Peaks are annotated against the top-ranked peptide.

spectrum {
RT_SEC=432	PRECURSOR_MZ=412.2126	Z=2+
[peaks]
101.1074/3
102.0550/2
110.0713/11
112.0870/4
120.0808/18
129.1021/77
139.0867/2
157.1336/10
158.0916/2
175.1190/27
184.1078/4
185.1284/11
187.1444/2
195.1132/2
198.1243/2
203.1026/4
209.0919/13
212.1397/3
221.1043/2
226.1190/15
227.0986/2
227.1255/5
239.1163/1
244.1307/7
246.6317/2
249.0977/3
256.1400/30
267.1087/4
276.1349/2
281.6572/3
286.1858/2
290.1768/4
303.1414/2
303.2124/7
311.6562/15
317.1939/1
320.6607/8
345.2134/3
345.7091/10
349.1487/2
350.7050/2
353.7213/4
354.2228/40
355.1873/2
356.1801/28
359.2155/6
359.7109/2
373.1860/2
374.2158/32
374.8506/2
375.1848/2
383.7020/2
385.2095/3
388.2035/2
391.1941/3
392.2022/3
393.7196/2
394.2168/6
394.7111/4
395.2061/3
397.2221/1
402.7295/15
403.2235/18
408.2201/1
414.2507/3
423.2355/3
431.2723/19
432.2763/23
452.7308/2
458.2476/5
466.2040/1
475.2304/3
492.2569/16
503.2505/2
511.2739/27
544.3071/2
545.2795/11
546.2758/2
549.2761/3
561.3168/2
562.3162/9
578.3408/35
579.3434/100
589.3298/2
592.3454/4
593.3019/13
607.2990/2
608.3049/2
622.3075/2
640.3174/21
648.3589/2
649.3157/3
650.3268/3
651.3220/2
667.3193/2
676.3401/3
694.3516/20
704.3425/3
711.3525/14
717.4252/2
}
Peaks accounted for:
- 175.12: y1
- 562.32: y5
- 281.66: y5 2+
- 355.19: y6 2+
- 383.70: y7 2+
- 349.15: b4
- 649.32: b7
- 158.09: y1-NH3
- 458.25: y4-NH3
- 545.28: y5-NH3
- 375.18: y7-NH3 2+
- 112.09: imm. R-NH3
- 120.08: imm. F
Likeliest peptide: GGFSGSRR
Certainty: good, 90%
Close rivals: none
Modified residues: none
Chemical formula: C33H54N14O11
Calculated mass: 822.4096 Da
Intensity explained: 10%
Bonds covered: 5 of 7
Organism: Akkermansia muciniphila
Observed mass: 822.411 Da
Stretches of unproven order: G5-R7
Likely also present: KTTPGYR (2+), giving y3 395.21, y4 492.26, y5 593.30, y6 694.35

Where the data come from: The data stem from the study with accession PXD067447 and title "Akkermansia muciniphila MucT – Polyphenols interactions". Biological source: Akkermansia muciniphila ATCC BAA-835. Digestion: trypsin. Measured on Orbitrap Exploris 480 (HCD).